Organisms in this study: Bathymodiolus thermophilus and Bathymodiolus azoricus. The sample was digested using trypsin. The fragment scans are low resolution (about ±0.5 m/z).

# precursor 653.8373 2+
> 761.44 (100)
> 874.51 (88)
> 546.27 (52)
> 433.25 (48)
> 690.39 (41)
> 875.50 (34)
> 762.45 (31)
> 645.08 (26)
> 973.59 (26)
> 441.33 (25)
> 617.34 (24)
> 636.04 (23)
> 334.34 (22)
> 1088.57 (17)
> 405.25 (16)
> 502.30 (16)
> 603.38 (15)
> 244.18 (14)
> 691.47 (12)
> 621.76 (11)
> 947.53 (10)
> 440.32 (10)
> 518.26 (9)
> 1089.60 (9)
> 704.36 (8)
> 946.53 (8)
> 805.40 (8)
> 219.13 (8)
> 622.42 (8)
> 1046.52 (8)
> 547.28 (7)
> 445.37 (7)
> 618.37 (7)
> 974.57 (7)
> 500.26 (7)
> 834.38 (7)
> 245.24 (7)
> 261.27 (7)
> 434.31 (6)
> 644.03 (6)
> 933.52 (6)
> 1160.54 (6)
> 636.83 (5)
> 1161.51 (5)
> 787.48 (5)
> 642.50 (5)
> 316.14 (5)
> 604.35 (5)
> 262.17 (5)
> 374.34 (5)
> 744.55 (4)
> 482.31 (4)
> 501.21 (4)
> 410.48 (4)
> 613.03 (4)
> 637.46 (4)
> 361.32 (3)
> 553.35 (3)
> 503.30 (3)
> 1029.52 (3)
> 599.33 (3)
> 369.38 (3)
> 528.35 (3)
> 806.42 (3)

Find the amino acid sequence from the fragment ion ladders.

The precursor at m/z 653.8373, charge 2+, has a neutral mass of 1305.660 Da.

y series (read from the C-terminus; start 19.018, water plus a proton):
y2 261.27: +242.25 = perhaps E + L/I, or K/Q + N (order unknown)
y3 374.34: +113.07 = L/I
y4 445.37: +71.03 = A
y5 502.30: +56.93 = G
y6 603.38: +101.08 = T
y7 690.39: +87.01 = S
y8 761.44: +71.05 = A
y9 874.51: +113.07 = L/I
y10 973.59: +99.08 = V
y11 1088.57: +114.98 = D
Whole peptide (MH+) minus the last y ion: 218.10 = perhaps A + F, or A + M(+15.99), or C + D, or M + S (order unknown)

Start at 1.007 (a proton) and follow the b series from the N-terminus:
b2 219.13: +218.12 = perhaps A + F, or A + M(+15.99), or C + D, or M + S (order unknown)
b4 433.25: +214.12 = perhaps D + V, or L/I + T (order unknown)
b5 546.27: +113.02 = L/I
b6 617.34: +71.07 = A
b7 704.36: +87.02 = S
b8 805.40: +101.04 = T
b? 933.52: +128.12 = perhaps K/Q, or A + G (order unknown)
b? 1046.52: +113.00 = L/I
b? 1160.54: +114.02 = N
Last b ion to MH+ minus water: 128.12 = K/Q

Reading, N- to C-terminus: [218.12 Da]DVLASTGALN(K/Q) (unresolved stretches are given as masses). Each L may be isoleucine.

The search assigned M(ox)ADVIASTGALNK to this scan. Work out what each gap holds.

218.12 Da is M(ox)A, whose residues add up to 218.073.
The whole peptide comes to 1305.660 Da, against 1305.660 measured.

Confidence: 0.99
Annotated peaks: 219.13 -> b2, 244.18 -> y2-17, 261.27 -> y2, 316.14 -> b3-18, 374.34 -> y3, 405.25 -> a4, 433.25 -> b4, 434.31 -> b4 M+1, 445.37 -> y4, 502.30 -> y5, 503.30 -> y5 M+1, 518.26 -> a5, 528.35 -> b5-18, 546.27 -> b5, 547.28 -> b5 M+1, 599.33 -> b6-18, 603.38 -> y6, 604.35 -> y6 M+1, 617.34 -> b6, 618.37 -> b6 M+1, 645.08 -> precursor-18^2, 690.39 -> y7, 691.47 -> y7 M+1, 704.36 -> b7, 761.44 -> y8, 762.45 -> y8 M+1, 787.48 -> b8-18, 805.40 -> b8, 806.42 -> b8 M+1, 834.38 -> a9, 874.51 -> y9, 875.50 -> y9 M+1, 933.52 -> b10, 973.59 -> y10, 974.57 -> y10 M+1, 1046.52 -> b11, 1088.57 -> y11, 1089.60 -> y11 M+1, 1160.54 -> b12, 1161.51 -> b12 M+1